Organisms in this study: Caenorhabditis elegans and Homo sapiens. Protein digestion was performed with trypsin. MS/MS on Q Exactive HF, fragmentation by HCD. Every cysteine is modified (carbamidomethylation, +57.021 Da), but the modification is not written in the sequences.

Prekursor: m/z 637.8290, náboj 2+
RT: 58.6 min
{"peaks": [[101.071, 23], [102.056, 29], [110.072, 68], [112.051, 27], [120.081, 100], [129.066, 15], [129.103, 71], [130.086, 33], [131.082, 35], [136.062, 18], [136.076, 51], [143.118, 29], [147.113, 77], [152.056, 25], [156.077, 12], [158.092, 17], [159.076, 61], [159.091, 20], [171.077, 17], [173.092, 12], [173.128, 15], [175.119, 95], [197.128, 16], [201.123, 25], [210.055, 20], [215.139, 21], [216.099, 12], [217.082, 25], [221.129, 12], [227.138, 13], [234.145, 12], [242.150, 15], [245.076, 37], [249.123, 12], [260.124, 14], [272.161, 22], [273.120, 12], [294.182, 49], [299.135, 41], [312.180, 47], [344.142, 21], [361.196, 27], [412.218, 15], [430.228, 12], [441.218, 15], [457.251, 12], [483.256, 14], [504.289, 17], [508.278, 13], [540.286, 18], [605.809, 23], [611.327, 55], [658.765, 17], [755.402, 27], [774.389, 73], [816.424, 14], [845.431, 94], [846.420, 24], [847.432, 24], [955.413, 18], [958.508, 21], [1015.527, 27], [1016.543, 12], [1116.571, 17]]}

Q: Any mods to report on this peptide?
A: No reportable modification.

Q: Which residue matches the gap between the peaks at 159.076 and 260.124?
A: The step is 101.048; threonine (T) has residue mass 101.048 and matches it.

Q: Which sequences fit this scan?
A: SATGLAYAVEHR [high, 99%]

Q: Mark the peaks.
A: 175.119 [y1]; 312.180 [y2]; 441.218 [y3]; 540.286 [y4]; 611.327 [y5]; 774.389 [y6]; 845.431 [y7]; 958.508 [y8]; 1015.527 [y9]; 508.278 [y9^2]; 1116.571 [y10]; 159.076 [b2]; 260.124 [b3]; 430.228 [b5]; 158.092 [y1-NH3]; 299.135 [b4-H2O]; 412.218 [b5-H2O]; 483.256 [b6-H2O]; 816.424 [b9-H2O]; 131.082 [a2]; 173.092 [int(AT)]; 242.150 [int(GLA)]; 272.161 [int(TGL)]; 102.056 [immonium E]; 110.072 [immonium H]; 136.076 [immonium Y]

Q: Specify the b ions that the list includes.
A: b2, b3 and b5.

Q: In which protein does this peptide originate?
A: Vacuolar protein sorting-associated protein 13 (vps-13a, Q94010, Caenorhabditis elegans), residues 621 to 632.